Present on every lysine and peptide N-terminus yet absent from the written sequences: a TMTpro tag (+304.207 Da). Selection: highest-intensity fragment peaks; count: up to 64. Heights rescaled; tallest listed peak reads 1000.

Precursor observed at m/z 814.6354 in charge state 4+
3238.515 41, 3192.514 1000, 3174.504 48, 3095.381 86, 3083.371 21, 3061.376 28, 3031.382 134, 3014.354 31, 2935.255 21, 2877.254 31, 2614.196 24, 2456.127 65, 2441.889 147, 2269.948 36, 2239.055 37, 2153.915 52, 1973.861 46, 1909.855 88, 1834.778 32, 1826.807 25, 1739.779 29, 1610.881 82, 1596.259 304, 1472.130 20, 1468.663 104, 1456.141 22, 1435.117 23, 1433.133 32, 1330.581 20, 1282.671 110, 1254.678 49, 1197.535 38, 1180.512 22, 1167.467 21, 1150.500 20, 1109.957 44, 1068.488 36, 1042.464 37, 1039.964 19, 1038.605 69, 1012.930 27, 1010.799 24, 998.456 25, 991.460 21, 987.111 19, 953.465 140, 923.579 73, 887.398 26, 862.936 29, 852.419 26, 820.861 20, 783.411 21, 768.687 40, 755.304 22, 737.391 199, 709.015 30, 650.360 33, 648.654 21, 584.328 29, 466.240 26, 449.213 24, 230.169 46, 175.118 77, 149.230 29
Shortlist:
1. AKDDEDM[Oxidation]SVGDRDEDTDSAIGSFR 99%
Mods: oxidation on M7; Elemental formula: C120[13C]14H213N33[15N]4O54S; Precursor error: -0.2 ppm; Share of listed intensity explained: 34%; Organism: Mus musculus; Order not shown by the fragments: A1-D3, G10-D11, A19-I20, G21-F23
Identified fragments:
* 737.391 = y7
* 953.465 = y9
* 1282.671 = b6
* 1468.663 = y13
* 1909.855 = y18-CH4SO
* 175.118 = y1
* 923.579 = b3
* 1038.605 = b4
* 2153.915 = y20-CH4SO
* 1254.678 = a6
* 1973.861 = y18
* 1197.535 = y11
* 2239.055 = b15-CH4SO
* 1068.488 = y10
* 650.360 = y6
* 584.328 = b5²⁺
* 1739.779 = y16
* 466.240 = y4
* 852.419 = y8
* 1826.807 = y17
* 449.213 = y4-NH3
* 1180.512 = y11-NH3
* 648.654 = b12³⁺
* 820.861 = y15²⁺
* 1330.581 = b19-NH3²⁺

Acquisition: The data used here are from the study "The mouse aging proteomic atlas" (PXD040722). In terms of species, the sample is from Mus musculus. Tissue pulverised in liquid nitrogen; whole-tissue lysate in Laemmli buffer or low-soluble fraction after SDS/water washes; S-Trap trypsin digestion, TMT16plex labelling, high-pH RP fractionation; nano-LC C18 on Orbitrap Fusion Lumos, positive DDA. Sample conditions: strain: C57BL/6J; genotype: wild type; mixed in run: ages 6, 15, 24 and 30 months. Proteolysis was carried out with trypsin. Run on Orbitrap Fusion Lumos.